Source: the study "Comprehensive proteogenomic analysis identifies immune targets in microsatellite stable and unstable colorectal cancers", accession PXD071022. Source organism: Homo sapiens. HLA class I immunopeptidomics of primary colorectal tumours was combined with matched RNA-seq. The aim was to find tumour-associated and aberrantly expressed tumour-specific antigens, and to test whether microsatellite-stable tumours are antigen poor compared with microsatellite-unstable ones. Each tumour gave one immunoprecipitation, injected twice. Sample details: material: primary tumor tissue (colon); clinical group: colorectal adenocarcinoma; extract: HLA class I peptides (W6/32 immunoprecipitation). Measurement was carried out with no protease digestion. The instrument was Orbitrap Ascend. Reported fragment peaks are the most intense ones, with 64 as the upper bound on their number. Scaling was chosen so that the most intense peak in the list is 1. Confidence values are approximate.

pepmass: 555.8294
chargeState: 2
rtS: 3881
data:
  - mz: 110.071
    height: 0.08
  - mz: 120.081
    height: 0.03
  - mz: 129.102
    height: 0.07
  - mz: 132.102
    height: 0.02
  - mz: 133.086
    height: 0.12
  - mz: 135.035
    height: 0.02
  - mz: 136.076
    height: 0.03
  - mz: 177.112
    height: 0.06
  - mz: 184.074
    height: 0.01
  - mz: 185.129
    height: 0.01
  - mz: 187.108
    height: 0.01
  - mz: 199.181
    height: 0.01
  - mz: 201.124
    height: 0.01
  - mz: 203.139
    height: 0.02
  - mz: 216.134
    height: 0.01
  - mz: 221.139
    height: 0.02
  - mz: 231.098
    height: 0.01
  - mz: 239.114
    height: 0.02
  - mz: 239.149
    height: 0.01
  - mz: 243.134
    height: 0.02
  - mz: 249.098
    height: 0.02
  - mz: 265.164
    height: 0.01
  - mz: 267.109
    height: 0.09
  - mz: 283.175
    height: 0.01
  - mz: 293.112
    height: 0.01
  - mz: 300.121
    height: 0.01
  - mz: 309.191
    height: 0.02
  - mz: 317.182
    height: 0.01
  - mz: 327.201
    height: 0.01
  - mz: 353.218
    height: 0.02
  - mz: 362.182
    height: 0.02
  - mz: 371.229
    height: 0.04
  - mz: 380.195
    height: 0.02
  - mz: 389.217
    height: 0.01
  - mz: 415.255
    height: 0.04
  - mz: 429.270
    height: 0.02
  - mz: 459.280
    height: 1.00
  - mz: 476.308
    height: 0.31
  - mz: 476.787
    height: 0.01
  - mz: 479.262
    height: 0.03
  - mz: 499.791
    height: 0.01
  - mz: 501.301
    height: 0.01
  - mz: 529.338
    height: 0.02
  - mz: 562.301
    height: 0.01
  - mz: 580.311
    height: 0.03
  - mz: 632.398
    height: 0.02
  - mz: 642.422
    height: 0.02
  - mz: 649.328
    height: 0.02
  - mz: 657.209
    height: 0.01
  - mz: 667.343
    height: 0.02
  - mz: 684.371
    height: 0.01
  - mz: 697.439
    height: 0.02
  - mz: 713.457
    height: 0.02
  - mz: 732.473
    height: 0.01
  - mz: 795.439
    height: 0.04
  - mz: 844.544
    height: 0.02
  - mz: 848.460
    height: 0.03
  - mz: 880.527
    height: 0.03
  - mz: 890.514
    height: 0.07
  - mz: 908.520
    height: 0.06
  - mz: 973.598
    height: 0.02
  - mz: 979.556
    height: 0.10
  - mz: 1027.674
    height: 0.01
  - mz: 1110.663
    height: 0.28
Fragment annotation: 132.102 = y1+ +L, 203.139 = y2+ +A, 632.398 = y6+, 844.544 = y8+ +LV, 973.598 = y9+ +E, 267.109 = b2+ +HE, 380.195 = b3+ +L, 479.262 = b4+ +V, 580.311 = b5+ +T, 667.343 = b6+ +S, 795.439 = b7+ +K, 908.520 = b8+ +I, 979.556 = b9+ +A, 185.129 = y2-H2O+, 713.457 = y7-H2O+, 249.098 = b2-H2O+, 362.182 = b3-H2O+, 562.301 = b5-H2O+, 649.328 = b6-H2O+, 389.217 = b7-H2O++, 890.514 = b8-H2O+, 239.114 = a2+, 880.527 = a8+, 317.182 = internal-TSK, 110.071 = immonium H
Candidate peptides:
  HELVTSKIAL | 99%
Formula: C50H87N13O15
Error: -0.2 ppm
Matched intensity: 25%
Bonds covered: 9 of 9
Observed mass: 1109.644 Da
Order not shown by the fragments: none